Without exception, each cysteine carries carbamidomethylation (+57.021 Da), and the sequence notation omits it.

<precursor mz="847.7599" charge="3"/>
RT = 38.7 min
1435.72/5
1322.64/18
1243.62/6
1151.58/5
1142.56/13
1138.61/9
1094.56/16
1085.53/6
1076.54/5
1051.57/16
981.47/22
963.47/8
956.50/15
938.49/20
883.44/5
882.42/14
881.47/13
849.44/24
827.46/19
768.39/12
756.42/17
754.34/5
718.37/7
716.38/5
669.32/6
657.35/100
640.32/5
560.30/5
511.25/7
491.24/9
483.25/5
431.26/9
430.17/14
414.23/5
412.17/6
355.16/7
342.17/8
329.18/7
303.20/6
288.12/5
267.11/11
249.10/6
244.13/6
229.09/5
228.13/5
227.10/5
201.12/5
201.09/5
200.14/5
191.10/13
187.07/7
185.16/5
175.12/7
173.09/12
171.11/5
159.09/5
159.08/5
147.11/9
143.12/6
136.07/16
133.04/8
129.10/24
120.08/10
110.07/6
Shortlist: {"KFYTEVLGLSCTGEEAVPEQGVK": 0.99}
Matched intensity: 62%; Cleavages seen: 17 of 22; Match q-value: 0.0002; Residues whose order the peaks leave open: K1-E5, G21-V22
Marked peaks: 147.11 = y1, 303.20 = y3, 431.26 = y4, 560.30 = y5, 657.35 = y6, 329.18 = y6++, 756.42 = y7, 827.46 = y8, 414.23 = y8++, 956.50 = y9, 1085.53 = y10, 1142.56 = y11, 1243.62 = y12, 669.32 = b5, 768.39 = b6, 881.47 = b7, 938.49 = b8, 1051.57 = b9, 1138.61 = b10, 129.10 = y1-H2O, 640.32 = y6-NH3, 143.12 = internal-LG-CO, 159.08 = internal-TG, 171.11 = internal-LG, 173.09 = internal-EA-CO, 187.07 = internal-GE, 201.09 = internal-EA, 201.12 = internal-LS, 227.10 = internal-PE, 288.12 = internal-TGE, 355.16 = internal-PEQ, 511.25 = internal-PEQGV, 120.08 = imm(F), 133.04 = imm(C(cam)), 136.07 = imm(Y)

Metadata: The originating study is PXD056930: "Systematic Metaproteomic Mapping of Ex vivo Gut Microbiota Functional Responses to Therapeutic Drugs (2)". Conditions of this sample: organism: human gut metagenome; material: feces (ex vivo cultured gut microbiota). The protein sample was treated with trypsin for digestion. Instrument used: Orbitrap Exploris 480. Fragmentation used: HCD.